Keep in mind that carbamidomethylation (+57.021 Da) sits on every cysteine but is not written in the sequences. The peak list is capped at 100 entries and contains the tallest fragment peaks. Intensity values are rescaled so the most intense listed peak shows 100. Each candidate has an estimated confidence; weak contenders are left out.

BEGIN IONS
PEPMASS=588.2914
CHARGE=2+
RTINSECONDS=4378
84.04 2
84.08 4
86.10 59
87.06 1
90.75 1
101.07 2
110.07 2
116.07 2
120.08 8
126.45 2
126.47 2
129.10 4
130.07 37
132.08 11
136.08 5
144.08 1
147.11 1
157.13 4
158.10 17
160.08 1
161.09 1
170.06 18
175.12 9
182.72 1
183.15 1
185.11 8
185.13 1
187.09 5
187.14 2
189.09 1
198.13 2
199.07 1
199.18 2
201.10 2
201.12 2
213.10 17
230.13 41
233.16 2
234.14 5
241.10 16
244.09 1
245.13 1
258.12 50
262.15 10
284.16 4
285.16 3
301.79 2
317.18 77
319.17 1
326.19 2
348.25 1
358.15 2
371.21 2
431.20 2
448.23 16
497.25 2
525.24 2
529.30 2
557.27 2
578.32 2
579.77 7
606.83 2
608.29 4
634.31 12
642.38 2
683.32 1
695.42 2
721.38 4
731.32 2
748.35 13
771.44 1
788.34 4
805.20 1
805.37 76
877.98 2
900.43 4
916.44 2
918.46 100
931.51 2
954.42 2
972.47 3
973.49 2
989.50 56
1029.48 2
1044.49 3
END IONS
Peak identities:
y1	175.12
y2	262.15
y3	448.23
y4	634.31
y5	748.35
y6	805.37
y7	918.46
y8	989.50
b2	258.12
b3	371.21
y3-NH3	431.20
y5-NH3	731.32
y6-NH3	788.34
y8-NH3	972.47
b5-NH3	525.24
a2	230.13
precursor-NH3++	579.77
internal AL-CO	157.13
internal AL	185.13
internal LGN	285.16
internal GNW	358.15
imm L/I	86.10
imm N	87.06
Peptide: WALGNWWSR 99%
Share of listed intensity explained: 60%
Backbone bonds with an ion: 8 of 8
Species: Sordaria macrospora
Precursor neutral mass: 1174.568 Da
Residues whose order the peaks leave open: none

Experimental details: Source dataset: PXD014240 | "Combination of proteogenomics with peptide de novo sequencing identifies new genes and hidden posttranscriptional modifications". The sample was sourced from Sordaria macrospora. Sample details: strain: R19027 (wild type); genotype: wild type; genome: PRJNA391581; material: mycelium; time: 7 days; medium: BMM liquid medium; method: trypsin digestion, pH 8. Digestion protease: trypsin.